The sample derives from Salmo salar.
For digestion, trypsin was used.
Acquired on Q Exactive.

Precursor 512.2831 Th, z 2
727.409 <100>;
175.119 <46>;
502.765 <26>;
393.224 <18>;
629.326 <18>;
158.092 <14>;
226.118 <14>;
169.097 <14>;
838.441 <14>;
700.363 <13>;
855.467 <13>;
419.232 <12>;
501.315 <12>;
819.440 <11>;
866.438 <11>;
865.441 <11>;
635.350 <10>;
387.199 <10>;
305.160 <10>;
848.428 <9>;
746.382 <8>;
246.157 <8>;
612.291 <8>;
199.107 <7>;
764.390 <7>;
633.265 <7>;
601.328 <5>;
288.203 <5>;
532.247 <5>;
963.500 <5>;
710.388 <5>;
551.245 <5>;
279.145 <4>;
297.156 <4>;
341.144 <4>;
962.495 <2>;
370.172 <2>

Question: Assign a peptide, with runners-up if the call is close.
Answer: APQPENVLR
Probability correct: 99%

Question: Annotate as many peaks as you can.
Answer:
- 158.09: y1-NH3
- 169.10: b2
- 175.12: y1
- 226.12: internal PQ
- 279.15: b3-H2O
- 288.20: y2
- 297.16: b3
- 341.14: internal PEN
- 419.23: y7-H2O^2
- 501.32: y4
- 710.39: y6-NH3
- 727.41: y6
- 838.44: y7-NH3
- 855.47: y7